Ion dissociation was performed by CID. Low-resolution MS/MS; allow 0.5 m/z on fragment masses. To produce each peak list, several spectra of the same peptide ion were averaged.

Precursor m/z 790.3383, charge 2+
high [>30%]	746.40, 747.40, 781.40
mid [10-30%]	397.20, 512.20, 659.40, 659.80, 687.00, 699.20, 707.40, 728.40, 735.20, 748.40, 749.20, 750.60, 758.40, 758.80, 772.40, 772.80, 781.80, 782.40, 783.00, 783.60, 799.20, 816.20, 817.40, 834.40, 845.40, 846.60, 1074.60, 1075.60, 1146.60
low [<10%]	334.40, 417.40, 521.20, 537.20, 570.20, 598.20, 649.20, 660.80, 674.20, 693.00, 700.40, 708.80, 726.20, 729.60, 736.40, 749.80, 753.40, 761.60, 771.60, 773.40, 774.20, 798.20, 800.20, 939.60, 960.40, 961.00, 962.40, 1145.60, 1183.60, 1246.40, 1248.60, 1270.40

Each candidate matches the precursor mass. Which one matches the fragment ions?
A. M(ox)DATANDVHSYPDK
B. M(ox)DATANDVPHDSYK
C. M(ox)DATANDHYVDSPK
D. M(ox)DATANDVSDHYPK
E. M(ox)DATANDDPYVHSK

Answer B: M(ox)DATANDVPHDSYK.

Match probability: 0.99
Fragment ions: {"y3": 397.20, "y4": 512.20, "y5": 649.20, "y6": 746.40, "y7": 845.40, "y8": 960.40, "y9": 1074.60, "y10": 1145.60, "y12^2": 659.40, "b7": 735.20, "b8": 834.40, "b11": 1183.60, "b12": 1270.40, "parent-H2O^2": 781.40, "y6 M+1": 747.40, "y7 M+1": 846.60}